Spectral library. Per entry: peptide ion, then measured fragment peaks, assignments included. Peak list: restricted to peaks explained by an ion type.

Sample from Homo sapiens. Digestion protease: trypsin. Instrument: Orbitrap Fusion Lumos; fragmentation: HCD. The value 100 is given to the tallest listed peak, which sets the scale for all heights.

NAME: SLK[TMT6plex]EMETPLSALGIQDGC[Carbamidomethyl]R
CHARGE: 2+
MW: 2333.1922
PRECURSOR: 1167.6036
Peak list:
175.118   18 (y(1))
230.170   24 (intact tag)
375.141   8 (y(3)-NH3)
392.171   100 (y(3))
507.195   8 (y(4))
558.382   22 (b(3))
659.424   11 (a(4))
687.424   33 (b(4))
805.358   12 (y(7))
818.457   16 (b(5))
918.451   10 (y(8))
919.507   14 (a(6))
947.509   45 (b(6))
1048.547   32 (b(7))
1067.546   28 (y(17)++)
1076.511   11 (y(10))
1145.588   21 (b(8))
1158.592   28 (parent-H2O++)
1286.640   48 (y(12))
1387.701   21 (y(13))
END
Chance of being right: 99%